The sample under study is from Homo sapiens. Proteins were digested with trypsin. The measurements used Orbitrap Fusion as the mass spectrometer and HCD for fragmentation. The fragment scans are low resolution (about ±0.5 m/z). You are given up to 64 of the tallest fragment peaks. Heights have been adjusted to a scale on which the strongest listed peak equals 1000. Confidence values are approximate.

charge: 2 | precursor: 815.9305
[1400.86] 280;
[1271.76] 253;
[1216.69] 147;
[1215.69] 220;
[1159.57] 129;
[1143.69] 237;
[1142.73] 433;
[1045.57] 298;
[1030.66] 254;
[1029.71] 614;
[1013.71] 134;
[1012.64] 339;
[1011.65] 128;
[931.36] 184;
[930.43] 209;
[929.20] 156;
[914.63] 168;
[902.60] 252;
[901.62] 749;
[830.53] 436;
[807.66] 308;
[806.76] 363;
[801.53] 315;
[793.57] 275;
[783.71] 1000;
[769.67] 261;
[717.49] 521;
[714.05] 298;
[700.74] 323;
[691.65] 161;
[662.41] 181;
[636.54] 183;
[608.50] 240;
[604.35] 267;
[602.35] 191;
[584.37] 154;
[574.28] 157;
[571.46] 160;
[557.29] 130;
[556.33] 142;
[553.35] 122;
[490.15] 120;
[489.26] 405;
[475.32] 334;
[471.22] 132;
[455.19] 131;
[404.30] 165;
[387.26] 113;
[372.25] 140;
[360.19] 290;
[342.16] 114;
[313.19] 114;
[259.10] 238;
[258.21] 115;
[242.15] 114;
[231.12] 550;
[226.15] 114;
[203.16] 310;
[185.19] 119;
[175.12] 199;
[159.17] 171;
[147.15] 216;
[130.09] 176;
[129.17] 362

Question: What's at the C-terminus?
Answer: Lysine (K).

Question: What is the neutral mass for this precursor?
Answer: Mass (neutral) 1629.846 Da, computed as (m/z − 1.00728) × 2.

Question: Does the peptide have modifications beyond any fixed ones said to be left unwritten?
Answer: No, there is none to report.

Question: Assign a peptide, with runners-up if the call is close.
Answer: {"TEEELQAILEAKEK": "99%"}

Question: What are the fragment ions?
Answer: y1-H2O+ 129.17 | y1+ 147.15 | a2+ 203.16 | b2+ 231.12 | y2-H2O+ 258.21 | y2-NH3+ 259.10 | b3-H2O+ 342.16 | b3+ 360.19 | y3-NH3+ 387.26 | y3+ 404.30 | b4-H2O+ 471.22 | y4+ 475.32 | b4+ 489.26 | b4+ isotope 490.15 | a5+ 574.28 | b5-H2O+ 584.37 | b5+ 602.35 | y5+ 604.35 | y11++ 636.54 | y12++ 700.74 | y6+ 717.49 | b7+ 801.53 | prec-H2O++ 806.76 | y7+ 830.53 | y8+ 901.62 | y8+ isotope 902.60 | b8+ 914.63 | y9-H2O+ 1011.65 | y9-NH3+ 1012.64 | y9-NH3+ isotope 1013.71 | y9+ 1029.71 | y9+ isotope 1030.66 | y10+ 1142.73 | y10+ isotope 1143.69 | y11+ 1271.76 | y12+ 1400.86

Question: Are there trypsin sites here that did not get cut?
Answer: 1 skipped, after K12.

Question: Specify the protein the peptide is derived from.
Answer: Suppressor of SWI4 1 homolog (PPAN, Q9NQ55), residues 304 to 317.